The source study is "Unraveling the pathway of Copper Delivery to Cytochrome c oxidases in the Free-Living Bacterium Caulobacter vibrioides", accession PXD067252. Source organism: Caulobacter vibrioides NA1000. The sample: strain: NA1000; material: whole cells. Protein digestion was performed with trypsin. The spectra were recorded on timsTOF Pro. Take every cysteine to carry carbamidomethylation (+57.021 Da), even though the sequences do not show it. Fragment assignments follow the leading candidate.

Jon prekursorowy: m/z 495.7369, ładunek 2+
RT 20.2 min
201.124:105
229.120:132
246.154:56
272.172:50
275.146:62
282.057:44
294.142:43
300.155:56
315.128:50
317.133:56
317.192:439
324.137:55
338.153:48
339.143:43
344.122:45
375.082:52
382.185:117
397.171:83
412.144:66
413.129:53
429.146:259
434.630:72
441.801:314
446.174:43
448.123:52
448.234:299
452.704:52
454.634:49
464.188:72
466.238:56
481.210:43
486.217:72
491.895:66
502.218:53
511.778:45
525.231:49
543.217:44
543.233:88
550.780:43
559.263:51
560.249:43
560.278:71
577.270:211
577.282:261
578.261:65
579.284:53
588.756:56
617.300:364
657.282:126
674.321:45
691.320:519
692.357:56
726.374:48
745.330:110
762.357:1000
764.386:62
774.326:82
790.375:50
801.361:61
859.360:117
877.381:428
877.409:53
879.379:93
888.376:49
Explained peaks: y2 at 246.154; y3 at 317.192; y4 at 448.234; y5 at 577.282; y6 at 691.320; y7 at 762.357; y8 at 877.381; b2 at 229.120; b3 at 300.155; b5 at 543.233; b7 at 745.330; y5-H2O at 559.263; y5-NH3 at 560.249; y8-H2O at 859.360; b4-NH3 at 397.171; b5-H2O at 525.231; a2 at 201.124; int(ANE) at 315.128
Top candidate: LDANEMAAR, probability 0.99
Error: -0.8 ppm | Explained intensity: 52% | Cleavages seen: 7 of 8 | Protein's organism: Caulobacter vibrioides | Peptide ends: one end was not made by the enzyme | Order not fixed by the main ion series: A8-R9